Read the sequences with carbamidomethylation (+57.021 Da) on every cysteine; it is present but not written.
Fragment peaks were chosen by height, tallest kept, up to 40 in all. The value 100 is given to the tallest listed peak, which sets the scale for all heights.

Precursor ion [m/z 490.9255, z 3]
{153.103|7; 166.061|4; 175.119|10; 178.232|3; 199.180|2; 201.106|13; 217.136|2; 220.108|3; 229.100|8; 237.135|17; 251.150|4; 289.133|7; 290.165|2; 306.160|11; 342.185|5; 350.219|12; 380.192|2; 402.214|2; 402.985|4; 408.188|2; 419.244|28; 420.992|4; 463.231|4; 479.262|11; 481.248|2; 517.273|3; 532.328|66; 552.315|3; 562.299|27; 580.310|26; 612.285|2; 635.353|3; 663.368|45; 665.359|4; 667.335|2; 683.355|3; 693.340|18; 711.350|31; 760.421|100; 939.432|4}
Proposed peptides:
- VHLETMPMLIMR | 99%
Monoisotopic mass: 1469.7557 Da | Share of listed intensity explained: 89% | Bonds covered: 10 of 11 | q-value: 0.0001 | Precursor neutral mass: 1469.755 Da
Ion assignments: 175.12 -> y1 | 201.11 -> internal MP-CO | 229.10 -> internal MP | 237.14 -> b2 | 251.15 -> internal HL | 289.13 -> y2-NH3 | 306.16 -> y2 | 342.19 -> internal PML | 350.22 -> b3 | 380.19 -> internal HLE | 402.21 -> y3-NH3 | 419.24 -> y3 | 479.26 -> b4 | 532.33 -> y4 | 552.32 -> a5 | 562.30 -> b5-H2O | 580.31 -> b5 | 663.37 -> y5 | 683.36 -> a6 | 693.34 -> b6-H2O | 711.35 -> b6 | 760.42 -> y6

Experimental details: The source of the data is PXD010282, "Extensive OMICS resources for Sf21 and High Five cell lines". The study's record names Spodoptera frugiperda and Trichoplusia ni. Sample details: strain: High Five; material: cells; extract: tryptic peptides, high pH reversed-phase prefractionated; method: MaxQuant Andromeda peak list, HCD FTMS. Proteins were cut into peptides with trypsin. The software merged each recognised isotope cluster into one peak at charge 1.